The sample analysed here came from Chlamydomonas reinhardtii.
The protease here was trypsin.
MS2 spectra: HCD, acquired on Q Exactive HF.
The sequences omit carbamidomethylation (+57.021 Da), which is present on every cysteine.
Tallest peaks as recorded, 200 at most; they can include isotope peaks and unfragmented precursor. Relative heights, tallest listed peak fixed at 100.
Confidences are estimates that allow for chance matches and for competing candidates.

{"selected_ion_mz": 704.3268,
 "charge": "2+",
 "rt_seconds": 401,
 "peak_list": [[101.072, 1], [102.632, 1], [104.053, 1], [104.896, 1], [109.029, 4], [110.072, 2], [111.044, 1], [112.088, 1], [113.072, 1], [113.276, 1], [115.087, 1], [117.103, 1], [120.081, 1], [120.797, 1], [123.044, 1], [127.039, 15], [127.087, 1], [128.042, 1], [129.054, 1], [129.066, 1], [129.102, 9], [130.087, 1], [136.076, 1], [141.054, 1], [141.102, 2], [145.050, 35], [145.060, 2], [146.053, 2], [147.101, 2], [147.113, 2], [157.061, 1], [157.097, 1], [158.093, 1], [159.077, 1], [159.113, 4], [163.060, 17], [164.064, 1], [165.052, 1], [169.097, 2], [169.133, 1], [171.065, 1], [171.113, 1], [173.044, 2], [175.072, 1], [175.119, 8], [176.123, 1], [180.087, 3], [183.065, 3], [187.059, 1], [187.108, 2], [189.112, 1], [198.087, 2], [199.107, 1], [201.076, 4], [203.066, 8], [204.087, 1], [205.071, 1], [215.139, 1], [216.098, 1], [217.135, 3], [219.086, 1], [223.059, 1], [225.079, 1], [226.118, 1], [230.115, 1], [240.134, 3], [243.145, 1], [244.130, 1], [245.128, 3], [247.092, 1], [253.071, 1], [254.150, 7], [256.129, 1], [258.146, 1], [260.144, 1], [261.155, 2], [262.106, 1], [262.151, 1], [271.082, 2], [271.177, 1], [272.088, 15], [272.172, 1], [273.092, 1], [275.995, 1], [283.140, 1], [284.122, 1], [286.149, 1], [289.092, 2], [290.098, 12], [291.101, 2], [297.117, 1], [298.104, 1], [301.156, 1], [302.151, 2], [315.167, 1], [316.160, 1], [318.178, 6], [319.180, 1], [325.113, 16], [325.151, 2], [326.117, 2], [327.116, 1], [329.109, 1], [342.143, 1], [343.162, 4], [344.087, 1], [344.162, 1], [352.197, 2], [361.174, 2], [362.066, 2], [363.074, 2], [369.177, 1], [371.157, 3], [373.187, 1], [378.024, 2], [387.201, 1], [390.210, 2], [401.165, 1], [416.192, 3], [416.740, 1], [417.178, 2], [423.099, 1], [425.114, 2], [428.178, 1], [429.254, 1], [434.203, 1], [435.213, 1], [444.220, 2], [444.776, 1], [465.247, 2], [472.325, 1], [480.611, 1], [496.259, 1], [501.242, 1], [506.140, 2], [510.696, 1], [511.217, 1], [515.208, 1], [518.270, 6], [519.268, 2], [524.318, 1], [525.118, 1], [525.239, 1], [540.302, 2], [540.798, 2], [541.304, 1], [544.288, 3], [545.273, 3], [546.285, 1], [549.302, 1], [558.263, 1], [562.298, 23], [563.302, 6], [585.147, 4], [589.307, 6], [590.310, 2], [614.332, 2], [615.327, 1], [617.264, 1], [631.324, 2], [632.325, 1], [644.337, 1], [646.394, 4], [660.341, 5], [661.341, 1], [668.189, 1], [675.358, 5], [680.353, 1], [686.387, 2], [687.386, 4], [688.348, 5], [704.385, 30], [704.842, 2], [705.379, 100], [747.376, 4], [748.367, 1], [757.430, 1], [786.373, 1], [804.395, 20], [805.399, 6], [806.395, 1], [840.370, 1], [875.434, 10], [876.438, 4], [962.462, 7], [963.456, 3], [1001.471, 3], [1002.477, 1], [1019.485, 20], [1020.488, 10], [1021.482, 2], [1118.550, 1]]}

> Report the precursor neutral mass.
1406.639 Da. Working: subtract the proton mass 1.00728 from the m/z, then multiply by 2.

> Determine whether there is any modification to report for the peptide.
No, nothing to report.

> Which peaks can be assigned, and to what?
101.072  immonium Q
112.088  immonium R-NH3
158.093  y1-NH3
175.072  a2
175.119  y1
176.123  y1 isotope
198.087  internal-GSA-H2O
203.066  b2
216.098  internal-GSA
226.118  internal-SVG-H2O
230.115  internal-SAA
244.130  internal-SVG
245.128  y2-NH3
262.106  a3
262.151  y2
272.088  b3-H2O
273.092  b3-H2O isotope
290.098  b3
291.101  b3 isotope
315.167  internal-VGSA
371.157  b4-H2O
373.187  y3-NH3
390.210  y3
428.178  b5-H2O
444.220  y4-NH3
501.242  y5-NH3
515.208  b6-H2O
518.270  y5
589.307  y6
590.310  y6 isotope
660.341  y7
661.341  y7 isotope
747.376  y8
804.395  y9
805.399  y9 isotope
875.434  y10
876.438  y10 isotope
962.462  y11
1001.471  y12-H2O
1002.477  y12-H2O isotope
1019.485  y12
1020.488  y12 isotope
1118.550  y13

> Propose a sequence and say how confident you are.
SDSVGSAGSAAGAQSR
Chance of being right: 0.99
Other contenders: nothing close

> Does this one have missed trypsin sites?
Missed cleavages: none.